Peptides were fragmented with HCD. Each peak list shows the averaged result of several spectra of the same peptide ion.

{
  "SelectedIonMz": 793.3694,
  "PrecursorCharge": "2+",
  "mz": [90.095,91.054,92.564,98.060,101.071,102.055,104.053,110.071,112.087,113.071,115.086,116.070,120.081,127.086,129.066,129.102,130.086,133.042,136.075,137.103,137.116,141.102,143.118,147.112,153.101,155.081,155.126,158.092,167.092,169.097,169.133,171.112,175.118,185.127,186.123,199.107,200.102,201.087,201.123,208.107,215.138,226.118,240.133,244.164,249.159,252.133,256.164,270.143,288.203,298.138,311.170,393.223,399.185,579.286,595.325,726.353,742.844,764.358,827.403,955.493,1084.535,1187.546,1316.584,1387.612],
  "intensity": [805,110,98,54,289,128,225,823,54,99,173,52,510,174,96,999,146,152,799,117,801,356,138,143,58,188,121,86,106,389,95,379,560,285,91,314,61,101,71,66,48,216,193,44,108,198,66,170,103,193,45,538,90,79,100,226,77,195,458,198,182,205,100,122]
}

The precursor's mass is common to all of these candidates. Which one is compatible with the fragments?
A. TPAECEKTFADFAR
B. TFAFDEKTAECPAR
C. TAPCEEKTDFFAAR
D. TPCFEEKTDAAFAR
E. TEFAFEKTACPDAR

TPAECEKTFADFAR, option A. b and y ions matched in the spectrum: 14 for A, 2 for B, 8 for C, 5 for D and 2 for E.

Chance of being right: 99%
Annotated peaks: 102.055 is imm(E), 112.087 is imm(R-NH3), 120.081 is imm(F), 158.092 is y1-NH3, 171.112 is a2, 175.118 is y1, 199.107 is b2, 252.133 is b3-H2O, 270.143 is b3, 298.138 is internal PAE, 393.223 is y3, 399.185 is b4, 579.286 is y5, 726.353 is y6, 742.844 is y13 2+, 827.403 is y7, 955.493 is y8, 1084.535 is y9, 1187.546 is y10, 1316.584 is y11, 1387.612 is y12